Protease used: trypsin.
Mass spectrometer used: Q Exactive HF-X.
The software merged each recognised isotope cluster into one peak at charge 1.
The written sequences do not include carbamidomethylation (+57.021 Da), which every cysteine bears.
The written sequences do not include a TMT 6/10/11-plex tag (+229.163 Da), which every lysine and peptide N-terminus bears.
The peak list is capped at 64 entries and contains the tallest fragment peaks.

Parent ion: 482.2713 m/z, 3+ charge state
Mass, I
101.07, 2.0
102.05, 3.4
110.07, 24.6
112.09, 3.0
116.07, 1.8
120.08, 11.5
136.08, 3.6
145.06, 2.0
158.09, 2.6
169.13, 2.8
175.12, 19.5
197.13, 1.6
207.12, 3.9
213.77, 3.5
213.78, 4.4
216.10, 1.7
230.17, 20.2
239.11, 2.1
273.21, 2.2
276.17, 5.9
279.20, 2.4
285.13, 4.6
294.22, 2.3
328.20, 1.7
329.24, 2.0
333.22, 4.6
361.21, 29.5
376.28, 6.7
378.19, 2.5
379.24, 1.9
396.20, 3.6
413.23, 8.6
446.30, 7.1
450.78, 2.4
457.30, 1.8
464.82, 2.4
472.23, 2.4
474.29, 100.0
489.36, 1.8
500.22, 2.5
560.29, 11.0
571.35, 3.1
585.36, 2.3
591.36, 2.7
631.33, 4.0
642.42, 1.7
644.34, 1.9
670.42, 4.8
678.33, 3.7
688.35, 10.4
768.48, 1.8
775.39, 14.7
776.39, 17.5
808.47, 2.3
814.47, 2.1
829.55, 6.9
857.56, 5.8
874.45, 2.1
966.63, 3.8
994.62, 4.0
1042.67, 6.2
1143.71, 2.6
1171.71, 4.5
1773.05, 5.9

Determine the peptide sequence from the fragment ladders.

The neutral mass of the precursor (m/z 482.2713, 3+) is 1443.792 Da.

y fragments, read from the C-terminus, starting with one water and one proton (19.018):
y1 175.12: +156.10 = R
y2 276.17: +101.05 = T
y3 413.23: +137.06 = H
y4 560.29: +147.06 = F
y5 631.33: +71.04 = A
y6 688.35: +57.02 = G
y7 775.39: +87.04 = S
y8 874.45: +99.06 = V
Going from the last y ion to the whole peptide (MH+): 570.35 = a stretch of undetermined residues

Take a proton (1.007) as the start and read the b series from the N-terminus:
b1 361.21: +360.20 = M with the terminal +229.16
b2 474.29: +113.08 = L/I
b3 571.35: +97.06 = P
b4 670.42: +99.07 = V
b6 814.47: +144.05 = a gap that may be G + S (this step gives no order)

Peptide matched to the spectrum: MLPVSGAFHTR, computed mass 1443.786 Da. Note that the steps do not separate L from I.

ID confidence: very high, 99%
Marked peaks: Imm-H (110.07), Imm-R-NH3 (112.09), Imm-F (120.08), SG internal (145.06), y1-NH3 (158.09), PV-CO internal (169.13), y1 (175.12), PV internal (197.13), y3 2+ (207.12), SGA internal (216.10), cleaved tag (230.17), HT internal (239.11), y2 (276.17), FH internal (285.13), a1 (333.22), b1 (361.21), y3-NH3 (396.20), y3 (413.23), a2 (446.30), b2 (474.29), y4 (560.29), b3 (571.35), y5 (631.33), a4 (642.42), b4 (670.42), y6 (688.35), y7 (775.39), b6 (814.47), y8 (874.45)